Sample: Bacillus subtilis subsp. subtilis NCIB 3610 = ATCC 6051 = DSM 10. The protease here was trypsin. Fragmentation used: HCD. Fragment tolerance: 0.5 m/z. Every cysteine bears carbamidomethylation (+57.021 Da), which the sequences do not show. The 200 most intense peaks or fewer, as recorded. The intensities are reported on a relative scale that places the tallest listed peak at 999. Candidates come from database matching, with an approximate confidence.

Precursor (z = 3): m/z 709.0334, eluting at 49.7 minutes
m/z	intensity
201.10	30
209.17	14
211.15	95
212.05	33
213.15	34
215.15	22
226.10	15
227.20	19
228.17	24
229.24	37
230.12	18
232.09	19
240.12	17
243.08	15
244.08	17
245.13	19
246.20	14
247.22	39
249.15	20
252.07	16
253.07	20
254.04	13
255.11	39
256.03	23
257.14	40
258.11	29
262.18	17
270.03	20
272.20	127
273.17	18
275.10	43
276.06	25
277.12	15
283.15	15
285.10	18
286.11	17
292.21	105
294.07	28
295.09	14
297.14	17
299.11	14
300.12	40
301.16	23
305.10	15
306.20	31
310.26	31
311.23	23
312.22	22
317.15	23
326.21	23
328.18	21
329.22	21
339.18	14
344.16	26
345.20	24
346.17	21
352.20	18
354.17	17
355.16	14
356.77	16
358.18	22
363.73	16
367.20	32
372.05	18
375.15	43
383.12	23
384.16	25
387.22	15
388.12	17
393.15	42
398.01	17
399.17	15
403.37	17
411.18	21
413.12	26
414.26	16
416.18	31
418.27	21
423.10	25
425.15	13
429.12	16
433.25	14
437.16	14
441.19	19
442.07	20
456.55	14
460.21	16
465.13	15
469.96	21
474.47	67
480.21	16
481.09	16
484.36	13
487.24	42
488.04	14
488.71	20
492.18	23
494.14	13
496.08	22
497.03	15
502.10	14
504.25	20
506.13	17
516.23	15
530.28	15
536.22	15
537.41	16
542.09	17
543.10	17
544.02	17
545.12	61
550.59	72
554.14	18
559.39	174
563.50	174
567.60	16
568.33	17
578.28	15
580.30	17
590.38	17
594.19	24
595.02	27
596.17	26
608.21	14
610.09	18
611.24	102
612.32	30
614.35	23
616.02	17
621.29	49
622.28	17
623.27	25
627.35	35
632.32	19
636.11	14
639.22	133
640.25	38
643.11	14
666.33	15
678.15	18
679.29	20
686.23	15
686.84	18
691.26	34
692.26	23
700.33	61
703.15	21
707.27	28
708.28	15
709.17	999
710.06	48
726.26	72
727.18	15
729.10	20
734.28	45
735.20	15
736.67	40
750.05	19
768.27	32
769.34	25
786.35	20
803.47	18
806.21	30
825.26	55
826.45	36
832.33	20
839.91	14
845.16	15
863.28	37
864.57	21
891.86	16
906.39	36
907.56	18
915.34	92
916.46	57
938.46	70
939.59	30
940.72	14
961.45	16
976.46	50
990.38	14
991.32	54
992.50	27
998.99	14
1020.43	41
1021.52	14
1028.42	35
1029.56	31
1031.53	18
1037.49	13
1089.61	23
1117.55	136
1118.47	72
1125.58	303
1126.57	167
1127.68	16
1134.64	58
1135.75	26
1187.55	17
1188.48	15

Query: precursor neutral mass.
It comes to 2124.078 Da, via (m/z − 1.00728) × 3.

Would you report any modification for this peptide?
No reportable modification.

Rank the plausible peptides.
1. GAGVYDHYQPVIVDHVISR 0.99

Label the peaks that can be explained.
285.10  b4
306.20  y5²⁺
375.15  y3
487.24  b9-H2O²⁺
611.24  y5
612.32  y5 M+1
726.26  y6
727.18  y6 M+1
825.26  y7
863.28  b8
938.46  y8
939.59  y8 M+1
991.32  b9
992.50  b9 M+1
1037.49  y9
1134.64  y10
1135.75  y10 M+1
1187.55  b11
1188.48  b11 M+1

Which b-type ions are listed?
b4, b8, b9 and b11.

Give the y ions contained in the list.
y3, y5, y6, y7, y8, y9 and y10.